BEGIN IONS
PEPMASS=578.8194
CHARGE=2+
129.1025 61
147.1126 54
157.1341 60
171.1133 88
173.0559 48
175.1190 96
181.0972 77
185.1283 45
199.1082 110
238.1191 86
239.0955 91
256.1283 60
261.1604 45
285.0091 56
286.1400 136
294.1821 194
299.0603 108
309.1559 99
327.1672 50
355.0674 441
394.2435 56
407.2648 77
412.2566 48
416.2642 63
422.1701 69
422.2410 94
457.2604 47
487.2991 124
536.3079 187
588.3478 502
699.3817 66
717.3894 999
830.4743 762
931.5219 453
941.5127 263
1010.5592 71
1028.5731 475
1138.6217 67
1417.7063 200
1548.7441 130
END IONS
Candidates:
1. AGPTLETALQR (99%)
Modified residues: none
Calculated mass: 1155.6248 Da
Mass error: -0.5 ppm
Share of listed intensity explained: 66%
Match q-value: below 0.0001
Observed mass: 1155.624 Da
Order taken from the database: A1-G2, L9-Q10
Assignments:
ion	m/z
y(1)+	175.1190
y(3)+	416.2642
y(4)+	487.2991
y(5)+	588.3478
y(6)+	717.3894
y(7)+	830.4743
y(8)+	931.5219
y(9)+	1028.5731
b(4)+	327.1672
y(6)-H2O+	699.3817
y(8)-H2O++	457.2604
y(9)-H2O+	1010.5592
b(4)-H2O+	309.1559
b(5)-H2O+	422.2410
internal-AL-CO	157.1341
internal-PT-CO	171.1133
internal-PT-H2O	181.0972
internal-AL	185.1283
internal-PT	199.1082
internal-GPT-H2O	238.1191
internal-GPT	256.1283

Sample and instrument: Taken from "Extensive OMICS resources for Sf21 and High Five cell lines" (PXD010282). Species listed for the study: Spodoptera frugiperda and Trichoplusia ni. Sample details: strain: High Five; material: cells; extract: tryptic peptides, high pH reversed-phase prefractionated; method: MaxQuant Andromeda peak list, HCD FTMS. The protease here was trypsin. Multiply charged fragments may be listed at their singly charged m/z, since the data were charge-deconvoluted.